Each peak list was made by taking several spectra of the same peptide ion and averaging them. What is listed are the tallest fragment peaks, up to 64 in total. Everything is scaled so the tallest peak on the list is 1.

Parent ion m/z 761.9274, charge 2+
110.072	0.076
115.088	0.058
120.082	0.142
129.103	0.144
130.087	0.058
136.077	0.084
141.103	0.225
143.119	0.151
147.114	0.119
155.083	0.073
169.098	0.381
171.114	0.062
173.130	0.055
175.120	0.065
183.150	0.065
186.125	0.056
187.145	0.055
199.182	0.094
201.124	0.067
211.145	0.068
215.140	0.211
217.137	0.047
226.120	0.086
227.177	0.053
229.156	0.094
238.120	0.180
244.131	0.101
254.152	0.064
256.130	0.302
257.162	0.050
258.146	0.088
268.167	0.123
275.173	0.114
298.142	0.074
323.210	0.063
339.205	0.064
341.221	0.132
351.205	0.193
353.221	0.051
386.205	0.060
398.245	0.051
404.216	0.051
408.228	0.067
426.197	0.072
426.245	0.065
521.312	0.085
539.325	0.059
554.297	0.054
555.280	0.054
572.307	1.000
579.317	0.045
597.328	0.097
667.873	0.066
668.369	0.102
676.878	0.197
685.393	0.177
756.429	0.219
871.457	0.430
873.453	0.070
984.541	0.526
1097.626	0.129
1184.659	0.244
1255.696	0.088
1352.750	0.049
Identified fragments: y(1) at 147.11; y(2) at 275.17; y(3) at 404.22; y(5) at 572.31; y(6) at 685.39; y(7) at 756.43; y(8) at 871.46; y(9) at 984.54; y(10) at 1097.63; y(11) at 1184.66; y(12) at 1255.70; y(13) at 1352.75; y(13)^2+ at 676.88; b(2) at 171.11; b(3) at 268.17; b(4) at 339.21; b(6) at 539.33; y(1)-H2O at 129.10; y(1)-NH3 at 130.09; y(2)-H2O at 257.16; y(2)-NH3 at 258.15; y(3)-H2O at 386.21; y(5)-H2O at 554.30; y(5)-NH3 at 555.28; y(6)-NH3 at 668.37; y(13)-H2O^2+ at 667.87; b(5)-H2O at 408.23; b(6)-H2O at 521.31; a(2) at 143.12; internal-PA-CO at 141.10; internal-PA at 169.10; internal-SI-CO at 173.13; internal-LP-CO at 183.15; internal-IL-CO at 199.18; internal-SI at 201.12; internal-LP at 211.15; internal-IL at 227.18; internal-PAS-H2O at 238.12; internal-PAS at 256.13; internal-PAE at 298.14; internal-ALPA at 353.22; internal-PAEQ at 426.20; internal-PASILD at 597.33
Sequences that fit: {"GLPASILDALPAEQK": 0.99}
Mods: none
Elemental formula: C68H115N17O22
Bonds covered: 12 of 14
Stretches of unproven order: G1-L2, P11-A12

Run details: The biological material was derived from Escherichia coli. Spectra were acquired by HCD fragmentation.